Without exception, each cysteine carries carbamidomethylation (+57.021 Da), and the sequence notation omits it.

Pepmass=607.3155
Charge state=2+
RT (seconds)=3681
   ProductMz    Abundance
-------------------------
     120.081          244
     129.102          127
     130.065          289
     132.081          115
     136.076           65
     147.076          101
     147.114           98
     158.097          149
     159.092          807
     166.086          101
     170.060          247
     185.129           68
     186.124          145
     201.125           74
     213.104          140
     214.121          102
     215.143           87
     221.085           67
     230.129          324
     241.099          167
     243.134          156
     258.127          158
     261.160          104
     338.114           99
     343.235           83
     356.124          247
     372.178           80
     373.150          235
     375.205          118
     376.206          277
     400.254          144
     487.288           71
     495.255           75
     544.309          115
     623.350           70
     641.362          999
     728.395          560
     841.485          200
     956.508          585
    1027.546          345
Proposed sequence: WADLSPGSGPVK (0.99)
Modifications: none
Calculated mass: 1212.6139 Da
Precursor error: +2.1 ppm
Cleavages seen: 10 of 11
Precursor neutral mass: 1212.616 Da
Specificity: one end was not made by the enzyme
Stretches of unproven order: P10-V11
Identified fragments:
129.102 → y1-H2O
147.114 → y1
159.092 → immonium W
201.125 → int(LS)
230.129 → a2
258.127 → b2
343.235 → y3
373.150 → b3
400.254 → y4
487.288 → y5
495.255 → int(PGSGPV)
544.309 → y6
623.350 → y7-H2O
641.362 → y7
728.395 → y8
841.485 → y9
956.508 → y10
1027.546 → y11

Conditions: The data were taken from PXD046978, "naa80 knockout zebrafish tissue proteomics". The origin of the sample is Danio rerio. Sample conditions: material: gut; genotype: wild type. Digestion of the proteins employed trypsin. Tandem mass spectra were obtained on Orbitrap Exploris 480 by means of HCD fragmentation.